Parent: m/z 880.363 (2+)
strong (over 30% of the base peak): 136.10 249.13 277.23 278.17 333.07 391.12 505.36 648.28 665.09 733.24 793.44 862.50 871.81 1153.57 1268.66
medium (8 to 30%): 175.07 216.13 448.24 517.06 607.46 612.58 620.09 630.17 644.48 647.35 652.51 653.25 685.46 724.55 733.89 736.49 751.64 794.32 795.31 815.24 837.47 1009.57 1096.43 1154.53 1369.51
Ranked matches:
1) IYNTDGSESGAC(cam)GN(deam)GTR: 98%
Molecular formula: C68H106N22O31S; Theoretical neutral mass: 1758.7115 Da; Share of listed intensity explained: 71%; Bond coverage: 13 of 16; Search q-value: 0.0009; Observed mass: 1758.711 Da; Order not shown by the fragments: I1-Y2, E8-S9, G15-T16
Interpreted peaks: immonium Y 136.10, y1 175.07, a2 249.13, b2 277.23, y3 333.07, b3 391.12, y4 448.24, y5 505.36, b5 607.46, b6-NH3 or y6-H2O 647.35, y6 665.09, y14++ 685.46, y7 736.49, b7 751.64, y8 793.44, y8 M+1 794.32, b8-H2O 862.50, precursor-H2O++ 871.81, y10 1009.57, y11 1096.43, y12 1153.57, y12 M+1 1154.53, y13 1268.66, y14 1369.51

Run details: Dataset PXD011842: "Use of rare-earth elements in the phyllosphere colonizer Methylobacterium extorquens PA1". The sample derives from Methylorubrum extorquens PA1. Sample details: strain: PA1; material: bacterial cells. Peptides were generated by digestion with trypsin. Fragmentation: HCD; instrument: Orbitrap Fusion. Low-resolution MS/MS; allow 0.5 m/z on fragment masses.